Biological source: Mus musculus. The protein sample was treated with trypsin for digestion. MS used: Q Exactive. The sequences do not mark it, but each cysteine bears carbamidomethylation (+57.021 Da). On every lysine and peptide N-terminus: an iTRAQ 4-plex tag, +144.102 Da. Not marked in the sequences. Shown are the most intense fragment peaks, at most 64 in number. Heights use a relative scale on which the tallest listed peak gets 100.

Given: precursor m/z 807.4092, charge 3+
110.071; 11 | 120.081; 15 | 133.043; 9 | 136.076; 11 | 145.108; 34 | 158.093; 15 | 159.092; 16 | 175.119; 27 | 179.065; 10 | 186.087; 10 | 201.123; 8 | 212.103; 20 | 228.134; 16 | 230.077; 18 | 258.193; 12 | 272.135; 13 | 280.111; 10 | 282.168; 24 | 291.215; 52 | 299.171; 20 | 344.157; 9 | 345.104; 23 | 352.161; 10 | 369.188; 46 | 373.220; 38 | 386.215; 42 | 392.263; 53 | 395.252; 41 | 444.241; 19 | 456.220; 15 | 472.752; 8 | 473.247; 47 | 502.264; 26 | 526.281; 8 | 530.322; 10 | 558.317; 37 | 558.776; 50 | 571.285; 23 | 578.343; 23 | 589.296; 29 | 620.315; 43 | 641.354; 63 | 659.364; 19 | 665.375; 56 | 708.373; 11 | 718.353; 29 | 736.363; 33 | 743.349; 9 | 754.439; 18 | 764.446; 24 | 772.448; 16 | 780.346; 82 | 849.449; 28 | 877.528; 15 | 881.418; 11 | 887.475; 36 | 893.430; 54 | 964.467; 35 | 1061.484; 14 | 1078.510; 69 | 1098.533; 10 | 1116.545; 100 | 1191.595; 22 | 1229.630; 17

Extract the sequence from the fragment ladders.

The precursor, m/z 807.4092 with charge state 3+, has neutral mass 2419.206 Da.

y ladder (C-terminus first), start = water + proton (19.018):
y1 175.119: +156.101 = R
y3 386.215: +211.096 = tentatively N + P, order unknown
y4 473.247: +87.032 = S
y5 620.315: +147.068 = F
y6 780.346: +160.031 = C(+57.02)
y7 893.430: +113.084 = L/I
y8 964.467: +71.037 = A
y9 1078.510: +114.043 = N
y10 1191.595: +113.085 = L/I
Step from the last y ion to MH+: 1228.62 = an unread stretch

b series | from N-terminus | start H+ (1.007):
b1 282.168: +281.161 = H with the terminal +144.10
b2 395.252: +113.084 = L/I
b3 558.317: +163.065 = Y
b4 659.364: +101.047 = T
b5 772.448: +113.084 = L/I
b6 887.475: +115.027 = D
b(n) 1116.545: +229.070 = tentatively D + N, order unknown
b(n) 1229.630: +113.085 = L/I

The steps fix HLYTLD<gap 229.070>LLNALCFS<gap 211.096>R, where a mass stands for residues that they leave open. Leu and Ile weigh the same, so both are written L.

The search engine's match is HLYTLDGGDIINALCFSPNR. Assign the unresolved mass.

Gap 229.070 -> GGD (229.070)
Gap 211.096 -> PN (211.096)
The whole peptide comes to 2419.208 Da, against 2419.206 measured.

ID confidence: very strong, 99%
Explained peaks:
110.071 → immonium H
120.081 → immonium F
133.043 → immonium C(cam)
136.076 → immonium Y
145.108 → intact tag
158.093 → y1-NH3
175.119 → y1
186.087 → NA internal
212.103 → PN internal
228.134 → IN internal
230.077 → DGG internal
272.135 → y2-NH3
282.168 → b1
299.171 → INA internal
345.104 → DGGD internal
369.188 → y3-NH3
386.215 → y3
395.252 → b2
444.241 → b6 2+
456.220 → y4-NH3
472.752 → b7 2+
473.247 → y4
530.322 → a3
558.317 → b3
558.776 → b9 2+
620.315 → y5
641.354 → b4-H2O
659.364 → b4
754.439 → b5-H2O
772.448 → b5
780.346 → y6
887.475 → b6
893.430 → y7
964.467 → y8
1061.484 → y9-NH3
1078.510 → y9
1098.533 → b9-H2O
1116.545 → b9
1191.595 → y10
1229.630 → b10